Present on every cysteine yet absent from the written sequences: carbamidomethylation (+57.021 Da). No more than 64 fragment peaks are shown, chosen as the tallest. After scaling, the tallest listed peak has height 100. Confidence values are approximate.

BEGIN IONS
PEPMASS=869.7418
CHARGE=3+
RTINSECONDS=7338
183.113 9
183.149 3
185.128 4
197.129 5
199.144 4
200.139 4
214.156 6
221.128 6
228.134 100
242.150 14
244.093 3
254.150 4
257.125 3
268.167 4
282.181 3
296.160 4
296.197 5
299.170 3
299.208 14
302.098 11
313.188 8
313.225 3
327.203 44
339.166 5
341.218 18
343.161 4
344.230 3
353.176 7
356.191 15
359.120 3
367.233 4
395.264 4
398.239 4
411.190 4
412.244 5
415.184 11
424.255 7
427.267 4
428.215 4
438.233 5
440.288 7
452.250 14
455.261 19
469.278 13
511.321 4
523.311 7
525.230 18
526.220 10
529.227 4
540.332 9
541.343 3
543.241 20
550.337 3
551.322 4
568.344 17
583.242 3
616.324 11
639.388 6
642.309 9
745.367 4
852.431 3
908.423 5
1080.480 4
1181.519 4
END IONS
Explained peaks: 616.32 [y5]; 745.37 [y6]; 908.42 [y7]; 1080.48 [y9]; 1181.52 [y10]; 221.13 [a2]
Putative IDs: {"TFPYATPVGLTYDTGDYEPCLAR": 0.60}

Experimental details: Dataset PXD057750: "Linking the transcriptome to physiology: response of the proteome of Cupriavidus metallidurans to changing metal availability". In terms of species, the sample is from Cupriavidus metallidurans CH34. Recorded for this sample: medium: Tris-buffered mineral salt medium with sodium gluconate. Digest: trypsin. The peptide ions were fragmented by HCD; the mass spectrometer was Orbitrap Exploris 480.